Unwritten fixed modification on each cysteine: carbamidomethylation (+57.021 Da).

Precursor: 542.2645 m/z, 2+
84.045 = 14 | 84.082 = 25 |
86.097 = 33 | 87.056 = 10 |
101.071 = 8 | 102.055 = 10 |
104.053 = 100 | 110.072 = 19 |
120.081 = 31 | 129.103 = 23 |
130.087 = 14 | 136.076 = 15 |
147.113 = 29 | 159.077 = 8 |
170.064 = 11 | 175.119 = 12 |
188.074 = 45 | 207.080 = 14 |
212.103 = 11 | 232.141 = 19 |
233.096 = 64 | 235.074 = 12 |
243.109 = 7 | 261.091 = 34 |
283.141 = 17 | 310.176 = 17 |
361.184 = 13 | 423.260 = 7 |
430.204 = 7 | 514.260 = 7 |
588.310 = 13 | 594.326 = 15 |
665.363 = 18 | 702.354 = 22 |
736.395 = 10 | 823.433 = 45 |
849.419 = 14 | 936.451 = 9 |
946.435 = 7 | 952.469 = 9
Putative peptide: MESAAGNLYK - 99%
Modifications: none
Monoisotopic mass: 1082.5066 Da
Share of listed intensity explained: 63%
Precursor neutral mass: 1082.514 Da
Fragment assignments: {"147.113": "y1 +K", "310.176": "y2 +Y", "423.260": "y3 +L", "594.326": "y5 +GN", "665.363": "y6 +A", "736.395": "y7 +A", "823.433": "y8 +S", "952.469": "y9 +E", "261.091": "b2 +ME", "129.103": "y1-H2O", "130.087": "y1-NH3", "233.096": "a2", "159.077": "internal-SA", "243.109": "internal-AGN", "84.045": "immonium E-H2O", "84.082": "immonium K-NH3", "86.097": "immonium L/I", "87.056": "immonium N", "102.055": "immonium E", "104.053": "immonium M", "136.076": "immonium Y"}

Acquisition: The runs appear to be proteomic (1 µg total) injections of what may be sand samples, possibly extracted with acetic acid. They fall into two groups (e1 and e2) with three runs each. Digestion was done with trypsin. Tandem mass spectra were obtained by HCD.